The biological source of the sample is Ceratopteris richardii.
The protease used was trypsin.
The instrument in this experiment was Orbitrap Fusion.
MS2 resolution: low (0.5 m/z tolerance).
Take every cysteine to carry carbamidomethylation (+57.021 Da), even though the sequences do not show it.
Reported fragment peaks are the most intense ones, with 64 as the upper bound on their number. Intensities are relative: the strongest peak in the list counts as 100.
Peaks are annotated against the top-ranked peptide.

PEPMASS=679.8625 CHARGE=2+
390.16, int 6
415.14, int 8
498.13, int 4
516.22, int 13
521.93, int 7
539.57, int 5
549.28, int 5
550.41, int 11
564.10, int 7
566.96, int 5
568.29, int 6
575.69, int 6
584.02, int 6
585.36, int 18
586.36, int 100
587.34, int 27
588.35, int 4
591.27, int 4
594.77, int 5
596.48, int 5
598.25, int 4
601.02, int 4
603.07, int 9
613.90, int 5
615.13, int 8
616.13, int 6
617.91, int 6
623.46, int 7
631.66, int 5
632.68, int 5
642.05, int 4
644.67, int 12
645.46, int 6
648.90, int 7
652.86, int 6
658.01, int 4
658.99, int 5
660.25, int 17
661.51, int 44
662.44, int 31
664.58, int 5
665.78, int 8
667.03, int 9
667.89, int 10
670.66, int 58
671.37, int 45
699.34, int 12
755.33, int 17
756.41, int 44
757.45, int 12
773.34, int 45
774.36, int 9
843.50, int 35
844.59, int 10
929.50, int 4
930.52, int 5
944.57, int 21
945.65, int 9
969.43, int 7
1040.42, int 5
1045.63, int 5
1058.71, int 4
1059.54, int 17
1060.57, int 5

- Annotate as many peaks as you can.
  y4 390.16
y6 586.36
y7 699.34
y8 756.41
y9 843.50
y10 944.57
y11 1059.54
y12^2 594.77
b4 415.14
b5 516.22
b7 660.25
b8 773.34
b10 969.43
b11 1040.42
y6-H2O 568.29
b5-H2O 498.13
b6-H2O 585.36
b8-H2O 755.33
parent-H2O^2 670.66
y6 M+1 587.34
y8 M+1 757.45
b8 M+1 774.36
y9 M+1 844.59
y10 M+1 945.65
y11 M+1 1060.57

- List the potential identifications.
  LGEDTSGIPVATAK (prob. 99%)